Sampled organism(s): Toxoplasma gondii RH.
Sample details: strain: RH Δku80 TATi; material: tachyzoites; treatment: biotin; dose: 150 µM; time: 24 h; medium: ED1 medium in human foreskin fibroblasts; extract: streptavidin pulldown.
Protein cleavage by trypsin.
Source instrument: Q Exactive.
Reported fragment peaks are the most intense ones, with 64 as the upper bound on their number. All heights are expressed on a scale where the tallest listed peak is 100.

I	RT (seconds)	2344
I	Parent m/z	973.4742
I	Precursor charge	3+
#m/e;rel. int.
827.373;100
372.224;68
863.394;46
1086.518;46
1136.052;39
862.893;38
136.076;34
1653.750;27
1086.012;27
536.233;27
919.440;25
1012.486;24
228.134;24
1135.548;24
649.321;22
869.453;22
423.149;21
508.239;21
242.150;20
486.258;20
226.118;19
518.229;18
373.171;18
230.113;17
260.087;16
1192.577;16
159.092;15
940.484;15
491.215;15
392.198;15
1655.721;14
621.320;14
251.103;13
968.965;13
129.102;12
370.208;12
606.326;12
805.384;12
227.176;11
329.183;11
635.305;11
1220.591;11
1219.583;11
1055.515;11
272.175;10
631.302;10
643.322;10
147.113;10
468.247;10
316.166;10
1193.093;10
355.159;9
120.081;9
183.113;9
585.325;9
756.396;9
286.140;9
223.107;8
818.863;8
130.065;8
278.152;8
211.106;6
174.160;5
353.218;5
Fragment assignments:
- 120.08: Imm-F
- 129.10: y1-H2O
- 136.08: Imm-Y
- 147.11: y1
- 223.11: a2
- 226.12: int(QP)
- 227.18: int(LI)
- 251.10: b2
- 260.09: int(SGD)
- 286.14: int(GDL)
- 372.22: y3
- 373.17: int(SGDL)
- 423.15: b4
- 508.24: a5
- 518.23: b5-H2O
- 536.23: b5
- 621.32: a6
- 631.30: b6-H2O
- 649.32: b6
- 818.86: y15-NH3^2
- 827.37: y15^2
- 862.89: y16^2
- 863.39: y16^2 M+1
- 869.45: y8
- 919.44: y17^2
- 940.48: y9
- 968.97: y18^2
- 1012.49: y19^2
- 1055.52: y10
- 1086.01: y20^2
- 1086.52: y20^2 M+1
- 1135.55: y21^2
- 1136.05: y21^2 M+1
- 1192.58: y11
- 1653.75: y15
Potential peptides:
1) YSGDLIVFSVLAPGC(+57.02)FHDAPNASQPQK [99%]
Mods: carbamidomethylation on C15 | Formula: C131H196N34O40S | Calculated monoisotopic mass: 2917.4069 Da | Explained intensity: 71% | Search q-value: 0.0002 | Observed mass: 2917.401 Da